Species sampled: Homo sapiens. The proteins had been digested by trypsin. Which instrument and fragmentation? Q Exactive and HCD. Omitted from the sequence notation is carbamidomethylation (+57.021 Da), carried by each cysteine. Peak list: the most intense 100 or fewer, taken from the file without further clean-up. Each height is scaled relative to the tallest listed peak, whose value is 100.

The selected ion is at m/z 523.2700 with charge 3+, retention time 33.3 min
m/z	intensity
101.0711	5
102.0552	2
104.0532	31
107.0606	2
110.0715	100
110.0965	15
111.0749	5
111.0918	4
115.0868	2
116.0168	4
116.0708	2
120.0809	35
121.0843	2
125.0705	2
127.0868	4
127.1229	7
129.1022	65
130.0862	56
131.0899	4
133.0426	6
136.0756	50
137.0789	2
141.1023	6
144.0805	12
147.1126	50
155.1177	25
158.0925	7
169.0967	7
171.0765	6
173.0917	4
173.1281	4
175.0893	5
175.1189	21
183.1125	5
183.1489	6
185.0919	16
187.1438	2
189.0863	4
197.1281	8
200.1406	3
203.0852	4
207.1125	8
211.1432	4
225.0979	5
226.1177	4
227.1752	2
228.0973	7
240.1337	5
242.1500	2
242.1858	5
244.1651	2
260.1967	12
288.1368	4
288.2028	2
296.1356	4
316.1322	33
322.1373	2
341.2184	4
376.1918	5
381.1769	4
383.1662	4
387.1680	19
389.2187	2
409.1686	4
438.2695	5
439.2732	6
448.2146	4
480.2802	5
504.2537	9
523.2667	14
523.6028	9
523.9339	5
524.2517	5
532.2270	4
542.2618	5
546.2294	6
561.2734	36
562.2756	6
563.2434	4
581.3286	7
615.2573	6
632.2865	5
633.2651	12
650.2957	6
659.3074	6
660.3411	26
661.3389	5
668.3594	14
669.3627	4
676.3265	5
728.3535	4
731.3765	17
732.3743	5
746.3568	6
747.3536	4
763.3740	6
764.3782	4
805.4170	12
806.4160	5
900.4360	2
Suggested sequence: [Delta:H(2)C(2)]-KSFCTIHSTGYLK
Assignment confidence: 90%
Mods: an acetaldehyde adduct on the N-terminus
Theoretical neutral mass: 1566.7864 Da
Source protein: Basic helix-loop-helix ARNT-like protein 1 (BMAL1, O00327)
Precursor neutral mass: 1566.788 Da
Identified fragments: immonium H at 110.0715, y1-H2O at 129.1022, y1-NH3 at 130.0862, y1 at 147.1126, immonium Y at 136.0756, immonium F at 120.0809, b1 at 155.1177, prec^3+ at 523.2667, y6 at 668.3594, b5-NH3 at 633.2651, y2 at 260.1967, y7 at 805.4170, prec^3+ 13C at 523.6028, a1 at 127.1229, y5 at 581.3286, b6 at 763.3740, b6-NH3 at 746.3568, b5 at 650.2957, immonium C(cam) at 133.0426, internal-ST-H2O at 171.0765, y7 13C at 806.4160, b5-H2O at 632.2865, y2-H2O at 242.1858, prec^3+ 13C2 at 523.9339, internal-HS at 225.0979, y4 at 480.2802, immonium H 13C at 111.0749, y6 13C at 669.3627, internal-STGY at 409.1686, b6 13C at 764.3782, b6-NH3 13C at 747.3536, y1-NH3 13C at 131.0899, internal-HSTG at 383.1662, b4-NH3 at 532.2270, internal-ST at 189.0863, immonium F 13C at 121.0843, b7 at 900.4360, b3 at 389.2187, immonium Y 13C at 137.0789, b2 at 242.1500, internal-TGY at 322.1373